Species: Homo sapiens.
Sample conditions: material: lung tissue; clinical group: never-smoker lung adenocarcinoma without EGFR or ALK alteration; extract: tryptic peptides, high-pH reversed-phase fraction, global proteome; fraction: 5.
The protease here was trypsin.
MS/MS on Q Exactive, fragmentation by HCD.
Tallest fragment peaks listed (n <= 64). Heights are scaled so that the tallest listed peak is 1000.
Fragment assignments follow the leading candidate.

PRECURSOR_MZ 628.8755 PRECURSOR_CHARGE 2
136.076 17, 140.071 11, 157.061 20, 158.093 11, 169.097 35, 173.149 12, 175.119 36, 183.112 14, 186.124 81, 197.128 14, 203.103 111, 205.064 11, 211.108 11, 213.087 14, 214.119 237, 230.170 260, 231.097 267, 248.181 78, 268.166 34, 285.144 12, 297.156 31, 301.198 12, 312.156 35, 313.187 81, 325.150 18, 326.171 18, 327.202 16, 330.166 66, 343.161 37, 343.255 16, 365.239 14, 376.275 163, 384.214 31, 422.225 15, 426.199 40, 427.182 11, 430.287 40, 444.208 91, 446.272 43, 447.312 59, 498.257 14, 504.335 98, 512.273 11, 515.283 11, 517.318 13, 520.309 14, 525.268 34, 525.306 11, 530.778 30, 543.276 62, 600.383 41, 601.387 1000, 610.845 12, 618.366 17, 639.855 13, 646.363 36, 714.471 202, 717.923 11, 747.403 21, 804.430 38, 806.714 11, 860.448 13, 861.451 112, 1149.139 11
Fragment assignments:
* 376.28 = y1
* 447.31 = y2
* 504.34 = y3
* 601.39 = y4
* 714.47 = y5
* 231.10 = b2
* 330.17 = b3
* 444.21 = b4
* 543.28 = b5
* 430.29 = y2-NH3
* 213.09 = b2-H2O
* 312.16 = b3-H2O
* 426.20 = b4-H2O
* 427.18 = b4-NH3
* 525.27 = b5-H2O
* 203.10 = a2
* 515.28 = a5
* 186.12 = int(VN-CO)
* 214.12 = int(VN)
* 268.17 = int(LPG)
* 313.19 = int(VNV)
* 325.15 = int(EVN-H2O)
* 327.20 = int(NVL)
* 343.16 = int(EVN)
* 230.17 = whole tag
Call: TEVNVLPGAK[TMT6plex] (very high)
PTMs: a TMT 6/10/11-plex tag on K10
Elemental formula: C53[13C]4H98N13[15N]O17
Theoretical neutral mass: 1255.7339 Da
Mass error: +2.0 ppm
Intensity explained: 77%
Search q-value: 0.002
Protein: Inter-alpha-trypsin inhibitor heavy chain H2 (ITIH2, P19823)
Position in protein: 167-176
Organism: Homo sapiens